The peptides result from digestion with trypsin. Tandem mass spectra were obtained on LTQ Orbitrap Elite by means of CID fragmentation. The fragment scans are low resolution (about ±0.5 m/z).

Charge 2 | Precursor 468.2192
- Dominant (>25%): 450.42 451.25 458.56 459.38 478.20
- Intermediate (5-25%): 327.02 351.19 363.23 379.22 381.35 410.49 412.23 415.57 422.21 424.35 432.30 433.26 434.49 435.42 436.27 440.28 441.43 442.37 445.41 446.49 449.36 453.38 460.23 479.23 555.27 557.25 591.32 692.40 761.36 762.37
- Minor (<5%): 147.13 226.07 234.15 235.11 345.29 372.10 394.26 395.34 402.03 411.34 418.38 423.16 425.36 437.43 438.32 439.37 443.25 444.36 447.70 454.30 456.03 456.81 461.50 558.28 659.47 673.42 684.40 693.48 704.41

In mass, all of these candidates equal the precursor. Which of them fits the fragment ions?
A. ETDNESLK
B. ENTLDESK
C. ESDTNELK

B; ENTLDESK.

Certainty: confident, 99%
Interpreted peaks: parent-H2O^2 = 459.38; y(4) = 478.20; b(4)-H2O = 440.28; a(7) = 761.36; y(6) = 692.40; y(3) = 363.23; y(5) = 591.32; b(3)-H2O = 327.02; y(4) M+1 = 479.23; b(5)-H2O = 555.27; y(2) = 234.15; y(6) M+1 = 693.48; b(6)-H2O = 684.40; y(1) = 147.13; b(2)-H2O = 226.07